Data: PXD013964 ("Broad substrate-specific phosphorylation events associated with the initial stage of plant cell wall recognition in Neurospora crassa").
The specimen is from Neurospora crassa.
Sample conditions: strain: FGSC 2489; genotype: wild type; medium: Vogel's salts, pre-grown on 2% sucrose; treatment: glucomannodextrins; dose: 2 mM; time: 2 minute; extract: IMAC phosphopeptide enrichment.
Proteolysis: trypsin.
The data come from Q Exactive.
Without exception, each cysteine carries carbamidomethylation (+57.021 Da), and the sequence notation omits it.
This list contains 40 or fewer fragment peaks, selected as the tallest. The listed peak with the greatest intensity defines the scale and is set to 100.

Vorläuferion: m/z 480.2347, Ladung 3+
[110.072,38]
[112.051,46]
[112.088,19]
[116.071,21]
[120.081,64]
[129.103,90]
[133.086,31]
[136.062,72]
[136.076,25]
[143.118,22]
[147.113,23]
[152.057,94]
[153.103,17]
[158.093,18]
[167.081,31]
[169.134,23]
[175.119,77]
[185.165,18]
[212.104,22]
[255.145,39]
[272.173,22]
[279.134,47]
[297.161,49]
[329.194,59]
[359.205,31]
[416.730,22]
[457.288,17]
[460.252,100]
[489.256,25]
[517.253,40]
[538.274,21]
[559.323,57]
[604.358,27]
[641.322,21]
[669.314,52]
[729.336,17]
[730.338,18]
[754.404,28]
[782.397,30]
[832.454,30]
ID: NRT(+79.97)PSMLVTSPR, probability 0.65; else NRTPS(+79.97)MLVTSPR, probability 0.35
The fragments leave the site open.
From protein: FHF complex subunit HOOK-interacting protein C-terminal domain-containing protein (NCU08869, Q7S795)
Position in protein: 826-837
Organism: Neurospora crassa
Peak identities (best match): 460.252 [y4]; 175.119 [y1]; 559.323 [y5]; 669.314 [b6-H3PO4]; 255.145 [y2-NH3]; 359.205 [y3]; 782.397 [b7-H3PO4]; 272.173 [y2]; 538.274 [b5-H3PO4]; 112.088 [imm R-NH3]; 158.093 [y1-NH3]